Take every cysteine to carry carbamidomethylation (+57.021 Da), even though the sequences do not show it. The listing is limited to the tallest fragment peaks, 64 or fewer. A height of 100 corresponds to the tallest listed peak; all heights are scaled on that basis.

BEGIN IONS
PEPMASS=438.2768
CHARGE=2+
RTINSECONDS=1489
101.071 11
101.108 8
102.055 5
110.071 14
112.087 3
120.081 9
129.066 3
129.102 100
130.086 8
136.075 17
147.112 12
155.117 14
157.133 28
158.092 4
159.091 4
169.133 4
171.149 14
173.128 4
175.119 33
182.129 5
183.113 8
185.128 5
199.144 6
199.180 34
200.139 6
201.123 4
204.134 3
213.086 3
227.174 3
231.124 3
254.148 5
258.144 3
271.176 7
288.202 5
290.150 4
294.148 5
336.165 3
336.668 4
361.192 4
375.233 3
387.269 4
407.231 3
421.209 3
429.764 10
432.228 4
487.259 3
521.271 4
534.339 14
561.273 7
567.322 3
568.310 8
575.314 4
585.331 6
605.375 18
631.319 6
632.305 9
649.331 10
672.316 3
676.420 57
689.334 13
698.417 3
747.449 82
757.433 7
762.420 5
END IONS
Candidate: KAAAFVLR
Confidence: 99%
Modifications: none | Chemical formula: C41H70N12O9 | Monoisotopic mass: 874.5389 Da | Precursor mass error: +0.2 ppm | Intensity explained: 32% | Protein match: Sperm-associated antigen 6 (SPAG6, O75602)
Assigned peaks:
- 175.119: y1+ +R
- 288.202: y2+ +L
- 387.269: y3+ +V
- 534.339: y4+ +F
- 605.375: y5+ +A
- 747.449: y7+ +AA
- 200.139: b2+ +KA
- 271.176: b3+ +A
- 158.092: y1-NH3+
- 182.129: b2-H2O+
- 183.113: b2-NH3+
- 254.148: b3-NH3+
- 101.108: a1+
- 429.764: parent-NH3++
- 290.150: int. AAF
- 112.087: imm(R-NH3)
- 120.081: imm(F)

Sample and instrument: The sample comes from Homo sapiens. Proteins were digested with trypsin. For these spectra the fragmentation method was HCD.